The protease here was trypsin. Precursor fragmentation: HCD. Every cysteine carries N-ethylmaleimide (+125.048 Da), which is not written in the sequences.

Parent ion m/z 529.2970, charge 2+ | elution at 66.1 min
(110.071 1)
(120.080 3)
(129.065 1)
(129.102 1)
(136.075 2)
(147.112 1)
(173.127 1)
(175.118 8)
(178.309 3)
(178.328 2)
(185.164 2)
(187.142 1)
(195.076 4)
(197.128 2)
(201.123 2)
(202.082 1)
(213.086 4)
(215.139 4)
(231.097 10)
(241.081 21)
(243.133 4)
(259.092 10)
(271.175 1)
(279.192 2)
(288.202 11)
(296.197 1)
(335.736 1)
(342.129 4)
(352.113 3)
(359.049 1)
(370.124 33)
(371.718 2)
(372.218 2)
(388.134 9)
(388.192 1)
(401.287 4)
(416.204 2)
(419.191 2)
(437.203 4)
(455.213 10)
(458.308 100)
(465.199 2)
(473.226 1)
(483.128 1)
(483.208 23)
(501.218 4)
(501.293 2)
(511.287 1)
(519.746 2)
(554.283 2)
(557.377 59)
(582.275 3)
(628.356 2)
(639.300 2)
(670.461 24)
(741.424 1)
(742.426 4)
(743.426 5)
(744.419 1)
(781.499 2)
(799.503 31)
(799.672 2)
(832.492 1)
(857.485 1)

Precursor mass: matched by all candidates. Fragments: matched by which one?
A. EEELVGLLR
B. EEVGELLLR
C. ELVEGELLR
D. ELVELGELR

(A)

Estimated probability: 0.99
Fragment annotation:
175.12	y1
215.14	int EL-CO
231.10	a2
241.08	b2-H2O
243.13	int EL
259.09	b2
271.18	y2-NH3
279.19	y5++
288.20	y2
335.74	y6++
370.12	b3-H2O
388.13	b3
401.29	y3
458.31	y4
473.23	a4
483.21	b4-H2O
501.22	b4
557.38	y5
582.28	b5-H2O
639.30	b6-H2O
670.46	y6
781.50	y7-H2O
799.50	y7